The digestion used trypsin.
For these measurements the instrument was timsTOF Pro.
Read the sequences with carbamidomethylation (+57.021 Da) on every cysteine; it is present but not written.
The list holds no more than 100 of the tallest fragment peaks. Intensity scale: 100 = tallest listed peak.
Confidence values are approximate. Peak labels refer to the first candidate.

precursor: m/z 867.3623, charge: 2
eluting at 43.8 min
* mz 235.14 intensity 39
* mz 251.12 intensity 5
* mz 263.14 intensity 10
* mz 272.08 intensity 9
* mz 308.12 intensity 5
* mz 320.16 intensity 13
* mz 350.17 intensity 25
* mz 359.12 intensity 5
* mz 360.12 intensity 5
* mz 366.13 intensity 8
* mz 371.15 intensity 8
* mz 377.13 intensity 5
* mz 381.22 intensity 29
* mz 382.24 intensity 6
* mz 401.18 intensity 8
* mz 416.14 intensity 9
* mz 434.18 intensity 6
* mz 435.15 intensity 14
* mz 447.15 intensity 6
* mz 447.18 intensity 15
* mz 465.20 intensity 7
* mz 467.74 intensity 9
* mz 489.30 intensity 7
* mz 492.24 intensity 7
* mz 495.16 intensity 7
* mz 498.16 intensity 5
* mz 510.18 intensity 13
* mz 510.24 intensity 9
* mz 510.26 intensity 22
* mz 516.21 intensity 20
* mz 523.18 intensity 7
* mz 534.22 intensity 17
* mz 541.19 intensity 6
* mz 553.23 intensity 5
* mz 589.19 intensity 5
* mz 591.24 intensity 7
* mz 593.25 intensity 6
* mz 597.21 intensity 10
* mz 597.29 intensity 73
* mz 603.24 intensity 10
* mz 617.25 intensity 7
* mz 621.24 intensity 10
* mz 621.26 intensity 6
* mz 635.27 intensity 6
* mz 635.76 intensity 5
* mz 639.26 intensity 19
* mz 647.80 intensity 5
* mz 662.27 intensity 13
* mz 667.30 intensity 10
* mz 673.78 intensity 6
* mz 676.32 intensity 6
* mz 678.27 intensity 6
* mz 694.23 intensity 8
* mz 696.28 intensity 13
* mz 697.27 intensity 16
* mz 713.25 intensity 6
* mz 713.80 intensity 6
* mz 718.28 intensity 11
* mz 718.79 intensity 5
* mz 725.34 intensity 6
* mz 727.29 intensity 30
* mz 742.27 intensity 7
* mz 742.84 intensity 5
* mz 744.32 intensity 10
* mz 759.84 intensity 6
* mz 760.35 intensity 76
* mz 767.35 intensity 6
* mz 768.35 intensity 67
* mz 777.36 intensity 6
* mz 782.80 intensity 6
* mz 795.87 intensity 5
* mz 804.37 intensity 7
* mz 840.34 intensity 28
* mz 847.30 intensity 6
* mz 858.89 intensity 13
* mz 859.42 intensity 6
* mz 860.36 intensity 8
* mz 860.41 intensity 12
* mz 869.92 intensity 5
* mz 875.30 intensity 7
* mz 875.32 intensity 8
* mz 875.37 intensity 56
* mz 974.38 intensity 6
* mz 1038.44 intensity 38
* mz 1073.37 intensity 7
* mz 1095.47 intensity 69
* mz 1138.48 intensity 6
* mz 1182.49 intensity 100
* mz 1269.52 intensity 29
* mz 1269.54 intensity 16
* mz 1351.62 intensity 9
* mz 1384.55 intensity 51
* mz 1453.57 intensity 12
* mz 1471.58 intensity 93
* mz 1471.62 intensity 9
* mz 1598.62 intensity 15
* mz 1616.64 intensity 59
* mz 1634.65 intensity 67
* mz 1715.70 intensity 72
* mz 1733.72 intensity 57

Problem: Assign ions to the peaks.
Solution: a2 235.14 | b2 263.14 | SGY internal 308.12 | b3 350.17 | YSD internal 366.13 | SDSS internal 377.13 | y3 381.22 | b4-H2O 447.18 | b4 465.20 | y4-H2O 492.24 | y4 510.26 | b5-H2O 534.22 | y5 597.29 | b6-H2O 621.24 | y11++ 635.27 | b6 639.26 | b7-H2O 678.27 | b7 696.28 | y13-H2O++ 727.29 | y6 760.35 | y7 875.37 | b9 974.38 | y8 1038.44 | y9 1095.47 | y10 1182.49 | y11 1269.52 | y12 1384.55 | y13-H2O 1453.57 | y13 1471.58 | y14-H2O 1616.64 | y14 1634.65 | p 1733.72

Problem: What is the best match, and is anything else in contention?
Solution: VYSDSSGYDYSESFK (near certain, 99%)

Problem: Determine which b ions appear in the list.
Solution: b2, b3, b4, b6, b7 and b9.